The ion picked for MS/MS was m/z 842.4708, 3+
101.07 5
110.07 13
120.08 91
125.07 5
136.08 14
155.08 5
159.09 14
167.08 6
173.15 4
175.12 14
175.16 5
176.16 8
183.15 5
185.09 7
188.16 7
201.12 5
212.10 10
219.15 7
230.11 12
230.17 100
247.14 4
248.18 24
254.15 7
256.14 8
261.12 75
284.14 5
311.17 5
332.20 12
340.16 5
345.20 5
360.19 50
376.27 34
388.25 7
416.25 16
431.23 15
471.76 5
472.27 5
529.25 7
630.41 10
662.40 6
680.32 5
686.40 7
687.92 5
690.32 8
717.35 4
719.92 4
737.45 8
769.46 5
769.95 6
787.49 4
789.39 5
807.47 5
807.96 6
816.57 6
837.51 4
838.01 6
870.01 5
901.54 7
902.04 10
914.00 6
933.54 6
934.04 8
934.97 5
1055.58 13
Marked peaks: y1 at 376.27, y7++ at 662.40, y8++ at 719.92, y9++ at 769.46, y13++ at 933.54, b2 at 261.12, b3 at 360.19, b4 at 431.23, b7 at 717.35, y3-CH4SO at 816.57, y7-CH4SO++ at 630.41, y8-CH4SO++ at 687.92, y9-CH4SO++ at 737.45, y13-CH4SO++ at 901.54, a3 at 332.20, internal GAT-H2O at 212.10, internal GAT at 230.11, Imm-Q at 101.07, Imm-F at 120.08, whole tag at 230.17, y9++ M+1 at 769.95, y13-CH4SO++ M+1 at 902.04, y13++ M+1 at 934.04
Putative IDs:
1. (ac)-AFVATQGATVVDQTTLM(ox)K(tmt)K(tmt) | confident
Formula: C106[13C]8H191N25[15N]2O34S
Share of listed intensity explained: 62%
Backbone bonds with an ion: 9 of 18
Neutral mass: 2524.391 Da
Residues the ladder does not order: A1-F2, T5-Q6, A8-V10, Q13-K18

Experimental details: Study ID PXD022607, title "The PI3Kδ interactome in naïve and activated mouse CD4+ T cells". The sample material stems from Mus musculus. Affinity purification of biotin-tagged PI3K p110δ from primary mouse CD4+ T cells, compared with control purifications from BirA-only mice, identifies the p110δ interactome. Purifications from unstimulated and TCR-stimulated cells were compared, and the interactome of naïve CD4+ T cells was compared with that of IL-2-expanded T cell blasts. Three independent experiments were TMT10plex-labelled and pooled. Recorded for this sample: material: CD4+ T cell blasts; extract: streptavidin affinity purification; mixed: p110δ-AviTag vs control pull-down, unstimulated vs TCR-stimulated. Peptides were produced with trypsin as the protease. Fragmentation: HCD; instrument: Q Exactive Plus.